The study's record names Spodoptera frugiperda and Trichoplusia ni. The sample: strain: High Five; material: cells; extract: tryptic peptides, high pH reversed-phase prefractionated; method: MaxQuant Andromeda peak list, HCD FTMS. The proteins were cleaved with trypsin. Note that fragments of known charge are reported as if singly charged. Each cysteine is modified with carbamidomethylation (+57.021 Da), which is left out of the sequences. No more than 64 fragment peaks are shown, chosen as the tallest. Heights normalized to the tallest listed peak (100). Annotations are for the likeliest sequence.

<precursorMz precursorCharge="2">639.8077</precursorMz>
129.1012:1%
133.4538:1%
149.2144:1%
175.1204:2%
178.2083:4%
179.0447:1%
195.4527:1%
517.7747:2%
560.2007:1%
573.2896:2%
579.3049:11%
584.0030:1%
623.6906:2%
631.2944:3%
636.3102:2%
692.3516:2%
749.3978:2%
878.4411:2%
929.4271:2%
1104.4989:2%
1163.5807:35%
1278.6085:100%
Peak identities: y1 = 175.1204, y8^2 = 517.7747, y9-18^2 = 573.2896, parent-17^2 = 631.2944, y5 = 636.3102, y6 = 749.3978, y7 = 878.4411, b9 = 1104.4989, y9 = 1163.5807, parent = 1278.6085
Top candidate: DERELGEQFR
Match probability: 0.99
Modifications: none
Chemical formula: C53H83N17O20
Calculated mass: 1277.6000 Da
Precursor mass error: +0.6 ppm
Explained intensity: 84%
Bonds covered: 6 of 9